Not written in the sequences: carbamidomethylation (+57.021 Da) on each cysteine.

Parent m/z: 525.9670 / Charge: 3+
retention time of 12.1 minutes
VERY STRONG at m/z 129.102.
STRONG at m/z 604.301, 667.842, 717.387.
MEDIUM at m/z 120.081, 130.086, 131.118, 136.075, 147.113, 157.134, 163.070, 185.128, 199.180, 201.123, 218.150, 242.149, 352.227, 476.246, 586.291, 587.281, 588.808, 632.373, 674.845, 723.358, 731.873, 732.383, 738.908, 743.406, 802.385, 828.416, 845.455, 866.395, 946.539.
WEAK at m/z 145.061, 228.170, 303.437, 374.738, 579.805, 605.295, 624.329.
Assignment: VKKFEVQLQNSQK
Reliability: 0.99
Also possible: none found
Theoretical neutral mass: 1574.8780 Da
Error: +0.7 ppm
Explained intensity: 53%
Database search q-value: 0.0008
Neutral mass: 1574.879 Da
Assigned peaks:
120.081 immonium F
129.102 y1-H2O
130.086 y1-NH3
147.113 y1
228.170 b2
476.246 y4
586.291 y5-H2O
587.281 y5-NH3
604.301 y5
632.373 b5
717.387 y6
738.908 y12 2+
828.416 y7-NH3
845.455 y7

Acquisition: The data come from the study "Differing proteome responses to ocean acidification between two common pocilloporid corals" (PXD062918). Material from Stylophora pistillata was analysed. Tissue lysed in 5% SDS buffer with grinding and sonication, reduced (DTT), alkylated (IAA), ethanol-precipitated, digested with trypsin, C18 SPE desalted; label-free LC-MS/MS on Q Exactive HF (P. damicornis) and Orbitrap Fusion Lumos. Experimental condition: material: whole body tissue; treatment: seawater pCO2 ~940 ppm; time: 62 days; medium: seawater at 28 C; method: Q Exactive HF, label-free. Digested with trypsin. Peptide fragmentation: HCD.